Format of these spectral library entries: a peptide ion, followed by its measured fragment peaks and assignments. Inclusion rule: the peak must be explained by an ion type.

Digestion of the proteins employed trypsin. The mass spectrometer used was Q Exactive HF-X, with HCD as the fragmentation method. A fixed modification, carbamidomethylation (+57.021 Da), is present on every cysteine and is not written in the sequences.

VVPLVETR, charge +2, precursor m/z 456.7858
169.136 3 VP-CO internal
171.152 63 a2
175.122 7 y1
183.152 54 PL-CO internal
197.131 11 VP internal
199.147 21 b2
211.147 33 PL internal
259.144 3 y2-NH3
276.171 26 y2
310.217 6 VPL internal
357.716 100 y6²⁺
405.215 14 y3
439.261 4 PLVE internal
504.285 81 y4
617.371 47 y5
697.396 3 y6-NH3
714.425 97 y6
Conf.: secure, 99%

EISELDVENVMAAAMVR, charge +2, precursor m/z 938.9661
102.057 11 a1
175.121 30 y1
199.074 27 SE-H2O internal
215.142 54 a2
217.085 50 SE internal
225.127 10 b2-H2O
229.121 12 LD internal
243.137 32 b2
274.191 12 y2
312.159 33 b3-H2O
330.170 33 b3
340.154 9 ELD-H2O internal
358.166 12 ELD internal
405.234 23 y3
441.204 40 b4-H2O
445.200 25 SELD internal
459.214 32 b4
476.272 28 y4
547.309 30 y5
554.291 11 b5-H2O
572.300 8 b5
618.349 38 y6
669.316 14 b6-H2O
687.329 17 b6
749.390 80 y7
786.391 8 b7
848.458 26 y8
962.504 52 y9
1074.518 10 y10-NH3
1091.548 100 y10
1190.618 40 y11
1305.648 75 y12
1400.727 8 y13-H2O
1401.724 8 y13-H2O isotope
1418.728 27 y13
1634.808 11 y15
Conf.: probable, 90%

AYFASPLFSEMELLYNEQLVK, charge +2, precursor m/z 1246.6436
120.083 52 imm F
136.078 27 imm Y
147.115 17 y1
183.152 22 PL-CO internal
207.116 35 a2
211.147 29 PL internal
219.116 16 FA internal
235.111 75 b2
246.185 17 y2
288.138 17 FAS-H2O internal
298.180 12 SPL internal
306.149 30 FAS internal
311.143 12 YF internal
358.217 19 PLF internal
359.269 16 y3
382.181 100 b3
445.251 16 SPLF internal
453.218 33 b4
469.213 11 YFAS internal
487.331 21 y4
512.257 25 a5
522.241 20 b5-H2O
540.252 29 b5
574.296 15 PLFSE internal
616.380 15 y5
637.305 9 b6
705.341 10 PLFSEM internal
730.421 46 y6
732.387 8 b7-H2O
750.390 15 b7
893.485 74 y7
897.467 14 b8
977.022 18 y16²⁺
977.518 24 y16²⁺ isotope
1006.571 46 y8
1119.655 33 y9
1248.699 27 y10
1379.742 26 y11
1508.789 18 y12
1595.819 46 y13
1742.894 21 y14
1953.043 25 y16
Conf.: secure, 99%